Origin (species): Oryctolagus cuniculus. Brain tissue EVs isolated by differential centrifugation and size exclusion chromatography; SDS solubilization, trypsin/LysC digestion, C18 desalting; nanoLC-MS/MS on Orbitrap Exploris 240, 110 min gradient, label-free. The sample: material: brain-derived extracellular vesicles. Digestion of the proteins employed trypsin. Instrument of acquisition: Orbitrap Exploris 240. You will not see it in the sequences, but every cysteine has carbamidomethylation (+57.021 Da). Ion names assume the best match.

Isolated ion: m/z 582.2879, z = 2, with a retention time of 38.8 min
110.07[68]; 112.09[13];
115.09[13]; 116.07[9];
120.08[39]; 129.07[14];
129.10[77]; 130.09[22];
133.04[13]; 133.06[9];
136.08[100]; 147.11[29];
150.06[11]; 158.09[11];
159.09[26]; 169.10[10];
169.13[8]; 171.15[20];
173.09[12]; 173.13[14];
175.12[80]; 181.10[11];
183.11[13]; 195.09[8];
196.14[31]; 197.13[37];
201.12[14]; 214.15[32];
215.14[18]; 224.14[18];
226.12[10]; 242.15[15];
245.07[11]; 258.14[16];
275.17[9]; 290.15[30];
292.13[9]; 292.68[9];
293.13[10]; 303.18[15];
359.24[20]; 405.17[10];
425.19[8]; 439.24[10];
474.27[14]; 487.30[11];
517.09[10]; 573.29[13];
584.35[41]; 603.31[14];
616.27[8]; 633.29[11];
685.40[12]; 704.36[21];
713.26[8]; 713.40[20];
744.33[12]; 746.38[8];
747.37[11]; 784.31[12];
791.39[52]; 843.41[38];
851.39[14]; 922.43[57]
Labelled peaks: [(175.12, "y1"), (359.24, "y3"), (474.27, "y4"), (603.31, "y5"), (704.36, "y6"), (791.39, "y7"), (922.43, "y8"), (242.15, "b2"), (158.09, "y1-17"), (224.14, "b2-18"), (214.15, "a2"), (573.29, "prec-18^2"), (112.09, "immonium R-17")]
First choice: QLMSTEDALR
Chance of being right: 99%
Alternatives: nothing close
Elemental formula: C47H82N14O18S; Error: -3.4 ppm; Matched intensity: 27%; Source protein: CAP-Gly domain containing linker protein 2 (CLIP2, G1TE60); Observed mass: 1162.561 Da